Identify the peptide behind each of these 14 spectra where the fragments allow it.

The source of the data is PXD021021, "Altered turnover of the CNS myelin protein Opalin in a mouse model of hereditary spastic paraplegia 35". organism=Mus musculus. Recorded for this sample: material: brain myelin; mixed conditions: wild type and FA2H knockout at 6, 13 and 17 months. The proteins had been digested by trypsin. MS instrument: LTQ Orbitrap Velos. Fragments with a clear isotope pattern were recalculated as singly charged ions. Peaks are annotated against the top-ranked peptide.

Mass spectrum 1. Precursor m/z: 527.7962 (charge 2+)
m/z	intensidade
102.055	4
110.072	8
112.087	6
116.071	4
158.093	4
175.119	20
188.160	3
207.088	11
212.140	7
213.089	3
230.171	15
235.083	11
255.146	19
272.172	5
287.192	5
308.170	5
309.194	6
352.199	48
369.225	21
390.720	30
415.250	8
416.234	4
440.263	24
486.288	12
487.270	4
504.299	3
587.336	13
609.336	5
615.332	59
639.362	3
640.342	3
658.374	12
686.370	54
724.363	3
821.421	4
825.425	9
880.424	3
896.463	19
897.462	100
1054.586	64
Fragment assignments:
m/z 112.087: immonium R-NH3
m/z 158.093: y1-NH3
m/z 175.119: y1
m/z 230.171: whole tag
m/z 255.146: y2-NH3
m/z 272.172: y2
m/z 287.192: b1
m/z 352.199: y3-NH3
m/z 369.225: y3
m/z 415.250: b2
m/z 440.263: y4
m/z 486.288: b3
m/z 587.336: a4
m/z 615.332: b4
m/z 640.342: y6
m/z 658.374: a5
m/z 686.370: b5
m/z 1054.586: precursor
Potential peptides:
* [TMT6plex]-GQAQ[Deamidated]APPR | 90%
* [TMT6plex]-GQ[Deamidated]AQAPPR | 5%
The peaks do not settle the modification site.
Modifications: a TMT 6/10/11-plex tag on the N-terminus and deamidation on Q4; Error: +0.8 ppm; Explained intensity: 61%; Protein's organism: Mus musculus

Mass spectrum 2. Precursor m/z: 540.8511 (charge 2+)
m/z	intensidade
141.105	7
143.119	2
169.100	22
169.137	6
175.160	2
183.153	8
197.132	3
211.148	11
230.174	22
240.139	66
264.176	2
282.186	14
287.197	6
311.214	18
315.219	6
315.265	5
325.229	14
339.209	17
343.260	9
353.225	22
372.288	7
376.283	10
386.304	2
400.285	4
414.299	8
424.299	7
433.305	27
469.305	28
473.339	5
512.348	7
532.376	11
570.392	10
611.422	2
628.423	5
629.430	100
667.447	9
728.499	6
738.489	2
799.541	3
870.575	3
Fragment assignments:
m/z 141.105: internal PA-CO
m/z 169.100: internal PA
m/z 169.137: internal VP-CO
m/z 183.153: a2
m/z 197.132: internal VP
m/z 211.148: b2
m/z 230.174: whole tag
m/z 240.139: internal PAA
m/z 264.176: b3-H2O
m/z 282.186: b3
m/z 315.219: y4++
m/z 325.229: a4
m/z 339.209: internal PAAV
m/z 353.225: b4
m/z 376.283: y1
m/z 433.305: y2
m/z 532.376: y3
m/z 611.422: y4-H2O
m/z 629.430: y4
m/z 728.499: y5
m/z 799.541: y6
m/z 870.575: y7
Potential peptides:
* IPAAVPVGK[TMT6plex] | 99%
Modifications: a TMT 6/10/11-plex tag on K9; Error: -2.7 ppm; Explained intensity: 74%; Protein's organism: Mus musculus

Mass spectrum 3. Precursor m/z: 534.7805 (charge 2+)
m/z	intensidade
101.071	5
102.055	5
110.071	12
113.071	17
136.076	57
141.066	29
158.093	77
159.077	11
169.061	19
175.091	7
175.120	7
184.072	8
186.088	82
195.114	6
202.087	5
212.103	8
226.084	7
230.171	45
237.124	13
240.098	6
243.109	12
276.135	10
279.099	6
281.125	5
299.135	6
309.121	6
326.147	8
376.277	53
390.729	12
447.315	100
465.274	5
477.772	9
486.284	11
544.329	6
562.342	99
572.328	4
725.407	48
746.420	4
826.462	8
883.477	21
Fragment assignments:
m/z 136.076: immonium Y
m/z 141.066: internal GT-H2O
m/z 158.093: a2
m/z 159.077: internal GT
m/z 169.061: b2-NH3
m/z 186.088: b2
m/z 226.084: b3-NH3
m/z 230.171: whole tag
m/z 243.109: b3
m/z 279.099: internal YD
m/z 326.147: b4-H2O
m/z 376.277: y1
m/z 447.315: y2
m/z 544.329: y3-H2O
m/z 562.342: y3
m/z 725.407: y4
m/z 883.477: y6
Potential peptides:
* NAGTYDAK[TMT6plex] | 99%
Modifications: a TMT 6/10/11-plex tag on K8; Error: +1.3 ppm; Explained intensity: 79%; Protein's organism: Mus musculus

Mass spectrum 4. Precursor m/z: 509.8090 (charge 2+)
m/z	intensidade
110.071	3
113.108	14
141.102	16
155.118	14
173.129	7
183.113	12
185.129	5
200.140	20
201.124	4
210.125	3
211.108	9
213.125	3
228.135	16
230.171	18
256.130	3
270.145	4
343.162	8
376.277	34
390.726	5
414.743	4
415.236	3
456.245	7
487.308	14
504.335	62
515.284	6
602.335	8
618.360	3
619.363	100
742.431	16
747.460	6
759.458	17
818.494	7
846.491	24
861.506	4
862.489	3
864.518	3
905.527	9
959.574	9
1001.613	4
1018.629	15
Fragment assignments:
m/z 173.129: a2
m/z 183.113: b2-H2O
m/z 201.124: b2
m/z 230.171: whole tag
m/z 270.145: b3-H2O
m/z 376.277: y1
m/z 487.308: y2-NH3
m/z 504.335: y2
m/z 515.284: b5
m/z 818.494: y5
m/z 905.527: y6
Potential peptides:
* ISSNIQK[TMT6plex] | 98%
Modifications: a TMT 6/10/11-plex tag on K7; Error: +1.3 ppm; Explained intensity: 34%

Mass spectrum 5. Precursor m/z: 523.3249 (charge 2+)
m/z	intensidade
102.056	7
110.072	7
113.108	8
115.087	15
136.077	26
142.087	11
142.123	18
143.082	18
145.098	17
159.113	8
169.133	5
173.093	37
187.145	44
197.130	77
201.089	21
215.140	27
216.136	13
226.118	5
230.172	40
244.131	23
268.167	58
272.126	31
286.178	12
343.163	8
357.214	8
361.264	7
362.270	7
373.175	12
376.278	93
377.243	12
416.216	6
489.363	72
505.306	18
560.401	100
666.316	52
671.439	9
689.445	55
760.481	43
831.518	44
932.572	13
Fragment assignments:
m/z 102.056: immonium E
m/z 115.087: internal AA-CO
m/z 143.082: internal AA
m/z 145.098: internal TA-CO
m/z 173.093: internal TA
m/z 187.145: a2
m/z 197.130: b2-H2O
m/z 201.089: internal AE
m/z 215.140: b2
m/z 226.118: internal TAA-H2O
m/z 230.172: whole tag
m/z 244.131: internal TAA
m/z 268.167: b3-H2O
m/z 272.126: internal AAE
m/z 286.178: b3
m/z 343.163: internal AAEA
m/z 357.214: b4
m/z 373.175: internal TAAE
m/z 376.278: y1
m/z 489.363: y2
m/z 560.401: y3
m/z 671.439: y4-H2O
m/z 689.445: y4
m/z 760.481: y5
m/z 831.518: y6
m/z 932.572: y7
Potential peptides:
* ITAAEALK[TMT6plex] | 99%
Modifications: a TMT 6/10/11-plex tag on K8; Error: -2.8 ppm; Explained intensity: 82%; Protein's organism: Mus musculus

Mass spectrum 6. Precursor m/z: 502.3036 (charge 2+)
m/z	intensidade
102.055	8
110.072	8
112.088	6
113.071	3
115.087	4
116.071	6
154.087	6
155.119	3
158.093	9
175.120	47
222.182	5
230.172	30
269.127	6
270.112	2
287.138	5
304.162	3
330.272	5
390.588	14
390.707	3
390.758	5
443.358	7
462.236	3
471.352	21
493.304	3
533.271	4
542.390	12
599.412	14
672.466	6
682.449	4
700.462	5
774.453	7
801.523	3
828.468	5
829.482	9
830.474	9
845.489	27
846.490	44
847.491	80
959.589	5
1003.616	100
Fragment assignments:
m/z 102.055: immonium E
m/z 112.088: immonium R-NH3
m/z 158.093: y1-NH3
m/z 175.120: y1
m/z 230.172: whole tag
m/z 287.138: y2-NH3
m/z 304.162: y2
m/z 330.272: a1
m/z 443.358: a2
m/z 462.236: y4
m/z 471.352: b2
m/z 493.304: precursor-H2O++
m/z 533.271: y5
m/z 542.390: b3
m/z 599.412: b4
m/z 672.466: a5
m/z 682.449: b5-H2O
m/z 700.462: b5
m/z 1003.616: precursor
Potential peptides:
* K[TMT6plex]LAGTER | 40%
* [TMT6plex]-KLAGTER | 25%
* other | 35%
The peaks do not settle the modification site.

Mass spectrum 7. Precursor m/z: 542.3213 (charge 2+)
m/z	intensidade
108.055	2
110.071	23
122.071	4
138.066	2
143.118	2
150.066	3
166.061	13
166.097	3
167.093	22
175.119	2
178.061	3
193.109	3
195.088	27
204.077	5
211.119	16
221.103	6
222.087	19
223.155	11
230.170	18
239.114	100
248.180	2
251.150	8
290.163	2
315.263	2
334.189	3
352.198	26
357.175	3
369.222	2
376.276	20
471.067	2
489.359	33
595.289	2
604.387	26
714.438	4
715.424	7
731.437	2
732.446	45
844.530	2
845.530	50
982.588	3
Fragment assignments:
m/z 110.071: immonium H
m/z 211.119: a2
m/z 221.103: b2-H2O
m/z 223.155: internal HL-CO
m/z 230.170: whole tag
m/z 239.114: b2
m/z 251.150: internal HL
m/z 334.189: b3-H2O
m/z 352.198: b3
m/z 357.175: internal LQD
m/z 376.276: y1
m/z 489.359: y2
m/z 595.289: b5
m/z 604.387: y3
m/z 714.438: y4-H2O
m/z 715.424: y4-NH3
m/z 732.446: y4
m/z 845.530: y5
m/z 982.588: y6
Potential peptides:
* THLQDLK[TMT6plex] | 99%
Modifications: a TMT 6/10/11-plex tag on K7; Error: -0.6 ppm; Explained intensity: 76%

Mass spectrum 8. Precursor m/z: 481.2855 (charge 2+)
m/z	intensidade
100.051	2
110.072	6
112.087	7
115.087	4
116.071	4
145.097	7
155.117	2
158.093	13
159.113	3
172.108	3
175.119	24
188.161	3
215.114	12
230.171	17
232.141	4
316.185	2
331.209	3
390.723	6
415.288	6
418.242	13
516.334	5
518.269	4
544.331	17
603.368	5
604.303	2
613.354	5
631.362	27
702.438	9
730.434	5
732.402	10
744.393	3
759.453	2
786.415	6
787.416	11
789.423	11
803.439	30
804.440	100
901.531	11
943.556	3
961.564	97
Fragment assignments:
m/z 112.087: immonium R-NH3
m/z 158.093: y1-NH3
m/z 175.119: y1
m/z 215.114: y2-NH3
m/z 230.171: whole tag
m/z 232.141: y2
m/z 316.185: b4++
m/z 331.209: y3
m/z 415.288: b2
m/z 418.242: y4
m/z 516.334: a3
m/z 544.331: b3
m/z 603.368: a4
m/z 604.303: y6
m/z 613.354: b4-H2O
m/z 631.362: b4
m/z 702.438: a5
m/z 730.434: b5
m/z 961.564: precursor
Potential peptides:
* K[TMT6plex]GESVGR | 50%
* [TMT6plex]-KGESVGR | 40%
The peaks do not settle the modification site.
Protein's organism: Mus musculus

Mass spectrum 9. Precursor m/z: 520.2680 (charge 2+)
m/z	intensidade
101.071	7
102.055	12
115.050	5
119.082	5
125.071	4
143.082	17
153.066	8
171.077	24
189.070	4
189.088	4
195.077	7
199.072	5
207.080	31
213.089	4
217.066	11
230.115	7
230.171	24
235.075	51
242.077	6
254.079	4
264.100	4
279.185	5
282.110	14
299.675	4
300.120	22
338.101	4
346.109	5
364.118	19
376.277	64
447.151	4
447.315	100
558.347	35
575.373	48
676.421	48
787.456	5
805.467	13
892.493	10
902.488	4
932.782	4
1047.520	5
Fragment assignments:
m/z 101.071: immonium Q
m/z 102.055: immonium E
m/z 171.077: b2-CH4SO
m/z 207.080: a2
m/z 217.066: b2-H2O
m/z 230.115: internal TQ
m/z 230.171: whole tag
m/z 235.075: b2
m/z 300.120: b3-CH4SO
m/z 346.109: b3-H2O
m/z 364.118: b3
m/z 376.277: y1
m/z 447.151: b4-H2O
m/z 447.315: y2
m/z 558.347: y3-NH3
m/z 575.373: y3
m/z 676.421: y4
m/z 787.456: y5-H2O
m/z 805.467: y5
m/z 892.493: y6
Potential peptides:
* M[Oxidation]SETQAK[TMT6plex] | 99%
Modifications: oxidation on M1 and a TMT 6/10/11-plex tag on K7; Error: -0.4 ppm; Explained intensity: 82%; Protein's organism: Mus musculus

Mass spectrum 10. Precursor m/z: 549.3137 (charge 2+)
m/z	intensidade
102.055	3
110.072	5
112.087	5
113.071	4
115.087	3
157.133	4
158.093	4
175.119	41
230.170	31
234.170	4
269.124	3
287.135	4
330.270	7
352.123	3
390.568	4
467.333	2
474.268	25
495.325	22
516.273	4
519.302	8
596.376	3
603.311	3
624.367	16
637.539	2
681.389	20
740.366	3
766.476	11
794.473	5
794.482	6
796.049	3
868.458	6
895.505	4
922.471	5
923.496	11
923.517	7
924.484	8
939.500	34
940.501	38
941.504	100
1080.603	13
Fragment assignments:
m/z 102.055: immonium E
m/z 110.072: immonium H
m/z 112.087: immonium R-NH3
m/z 158.093: y1-NH3
m/z 175.119: y1
m/z 230.170: whole tag
m/z 287.135: y2-NH3
m/z 330.270: a1
m/z 467.333: a2
m/z 474.268: y4
m/z 495.325: b2
m/z 596.376: a3
m/z 603.311: y5
m/z 624.367: b3
m/z 681.389: b4
m/z 740.366: y6
m/z 766.476: a5
m/z 794.473: b5
m/z 923.517: b6
Potential peptides:
* K[TMT6plex]HEGLER | 85%
* [TMT6plex]-KHEGLER | 5%
The peaks do not settle the modification site.
Modifications: a TMT 6/10/11-plex tag on K1; Error: -5.8 ppm; Explained intensity: 45%; Protein's organism: Mus musculus

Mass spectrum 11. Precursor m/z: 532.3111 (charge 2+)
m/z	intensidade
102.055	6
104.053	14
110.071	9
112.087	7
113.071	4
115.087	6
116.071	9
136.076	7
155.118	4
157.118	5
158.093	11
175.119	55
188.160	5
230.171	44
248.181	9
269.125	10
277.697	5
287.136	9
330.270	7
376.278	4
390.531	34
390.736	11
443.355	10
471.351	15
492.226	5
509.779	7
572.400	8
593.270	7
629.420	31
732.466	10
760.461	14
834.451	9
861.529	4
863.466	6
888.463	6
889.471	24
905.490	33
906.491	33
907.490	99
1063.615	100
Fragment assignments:
m/z 102.055: immonium E
m/z 104.053: immonium M
m/z 112.087: immonium R-NH3
m/z 158.093: y1-NH3
m/z 175.119: y1
m/z 230.171: whole tag
m/z 287.136: y2-NH3
m/z 330.270: a1
m/z 443.355: a2
m/z 471.351: b2
m/z 492.226: y4
m/z 572.400: b3
m/z 593.270: y5
m/z 629.420: b4
m/z 732.466: a5
m/z 760.461: b5
m/z 1063.615: precursor
Potential peptides:
* K[TMT6plex]LTGMER | 70%
* [TMT6plex]-KLTGMER | 10%
* other | 20%
The peaks do not settle the modification site.
Protein's organism: Mus musculus

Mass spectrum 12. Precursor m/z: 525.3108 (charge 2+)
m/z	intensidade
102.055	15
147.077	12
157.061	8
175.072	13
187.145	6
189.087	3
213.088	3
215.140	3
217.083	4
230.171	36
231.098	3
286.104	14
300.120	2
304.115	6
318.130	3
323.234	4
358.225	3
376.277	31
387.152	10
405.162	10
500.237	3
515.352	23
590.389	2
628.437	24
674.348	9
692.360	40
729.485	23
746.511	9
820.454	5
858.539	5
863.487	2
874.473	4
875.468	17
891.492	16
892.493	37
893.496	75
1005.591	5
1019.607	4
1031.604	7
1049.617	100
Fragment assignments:
m/z 102.055: immonium E
m/z 147.077: a2
m/z 157.061: b2-H2O
m/z 175.072: b2
m/z 230.171: whole tag
m/z 286.104: b3-H2O
m/z 300.120: internal SET-H2O
m/z 304.115: b3
m/z 318.130: internal SET
m/z 376.277: y1
m/z 387.152: b4-H2O
m/z 405.162: b4
m/z 500.237: b5-H2O
m/z 515.352: y2-NH3
m/z 628.437: y3-NH3
m/z 674.348: b6
m/z 729.485: y4-NH3
m/z 746.511: y4
m/z 1049.617: precursor
Potential peptides:
* SSETLRK[TMT6plex] | 95%
Modifications: a TMT 6/10/11-plex tag on K7; Error: -0.9 ppm; Explained intensity: 59%; Protein's organism: Mus musculus

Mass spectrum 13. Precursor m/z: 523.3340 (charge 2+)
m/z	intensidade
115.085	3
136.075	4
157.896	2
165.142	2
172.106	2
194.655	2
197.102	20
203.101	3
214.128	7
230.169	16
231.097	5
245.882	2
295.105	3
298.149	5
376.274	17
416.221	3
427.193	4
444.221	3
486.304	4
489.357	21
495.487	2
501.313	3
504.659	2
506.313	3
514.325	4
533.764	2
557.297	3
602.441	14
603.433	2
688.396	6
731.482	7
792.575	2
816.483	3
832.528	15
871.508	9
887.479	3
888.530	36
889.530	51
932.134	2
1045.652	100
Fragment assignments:
m/z 197.102: b2-NH3
m/z 214.128: b2
m/z 230.169: whole tag
m/z 298.149: b3-NH3
m/z 376.274: y1
m/z 416.221: a4
m/z 427.193: b4-NH3
m/z 444.221: b4
m/z 486.304: y6-NH3++
m/z 489.357: y2
m/z 514.325: precursor-H2O++
m/z 557.297: b5
m/z 602.441: y3
m/z 731.482: y4
m/z 832.528: y5
m/z 1045.652: precursor
Potential peptides:
* GRTELLK[TMT6plex] | 99%
Modifications: a TMT 6/10/11-plex tag on K7; Error: +3.8 ppm; Explained intensity: 61%

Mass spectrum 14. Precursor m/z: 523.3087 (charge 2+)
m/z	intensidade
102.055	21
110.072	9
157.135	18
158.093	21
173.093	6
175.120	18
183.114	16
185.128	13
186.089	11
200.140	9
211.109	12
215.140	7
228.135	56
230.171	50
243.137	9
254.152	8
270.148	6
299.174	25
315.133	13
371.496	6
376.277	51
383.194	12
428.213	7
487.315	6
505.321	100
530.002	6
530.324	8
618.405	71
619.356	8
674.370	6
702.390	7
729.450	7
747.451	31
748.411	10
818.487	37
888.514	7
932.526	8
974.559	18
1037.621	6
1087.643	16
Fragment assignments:
m/z 102.055: immonium E
m/z 158.093: internal NA-CO
m/z 186.089: internal NA
m/z 200.140: a2
m/z 211.109: b2-NH3
m/z 215.140: internal EI-CO
m/z 228.135: b2
m/z 230.171: whole tag
m/z 243.137: internal EI
m/z 299.174: b3
m/z 315.133: internal NAE
m/z 376.277: y1
m/z 428.213: b4
m/z 487.315: y2-H2O
m/z 505.321: y2
m/z 618.405: y3
m/z 747.451: y4
m/z 818.487: y5
m/z 932.526: y6
Potential peptides:
* INAEIEK[TMT6plex] | 99%
Modifications: a TMT 6/10/11-plex tag on K7; Error: +1.0 ppm; Explained intensity: 72%; Protein's organism: Mus musculus